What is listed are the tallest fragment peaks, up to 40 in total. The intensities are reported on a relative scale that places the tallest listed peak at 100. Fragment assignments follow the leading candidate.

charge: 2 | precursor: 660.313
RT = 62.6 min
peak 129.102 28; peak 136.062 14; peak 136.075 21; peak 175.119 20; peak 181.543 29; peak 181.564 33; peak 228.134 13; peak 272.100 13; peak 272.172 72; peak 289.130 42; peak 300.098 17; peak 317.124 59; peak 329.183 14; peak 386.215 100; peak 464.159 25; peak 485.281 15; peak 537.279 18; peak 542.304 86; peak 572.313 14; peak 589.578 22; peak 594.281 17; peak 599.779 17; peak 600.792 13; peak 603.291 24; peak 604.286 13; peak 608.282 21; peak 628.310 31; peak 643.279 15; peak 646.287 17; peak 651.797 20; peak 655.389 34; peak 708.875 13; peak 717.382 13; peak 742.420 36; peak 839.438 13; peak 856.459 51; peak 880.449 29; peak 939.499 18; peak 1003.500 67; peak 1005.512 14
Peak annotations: y1 = 175.119, y2 = 272.172, a2 = 289.130, b2-NH3 = 300.098, b2 = 317.124, y3 = 386.215, b3 = 464.159, y4 = 485.281, y5 = 542.304, y10-H2O++ = 594.281, y10++ = 603.291, p-CH4SO++ = 628.310, p-NH3++ = 651.797, y6 = 655.389, y7 = 742.420, y8-NH3 = 839.438, y8 = 856.459, y9-CH4SO = 939.499, y9 = 1003.500
Proposed peptides:
- NW[Oxidation]M[Oxidation]NSLGVNPR 0.90
PTMs: oxidation on W2 and oxidation on M3 | Explained intensity: 66% | Protein: Plastin-2 (Lcp1, Q61233) | Residues: 402-412

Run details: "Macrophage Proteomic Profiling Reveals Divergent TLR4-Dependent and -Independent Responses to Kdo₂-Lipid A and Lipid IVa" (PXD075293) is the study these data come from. The sample was prepared from Mus musculus. The sample: strain: immortalized bone-marrow-derived macrophages (iBMDM); material: cells; genotype: wild type; treatment: Pam3CSK4 priming then transfected Kdo2-lipid A (double stimulation); time: 6 h priming then 24 h transfection. The sample was digested using trypsin. The instrument was LTQ Orbitrap Elite, and the fragmentation method was HCD.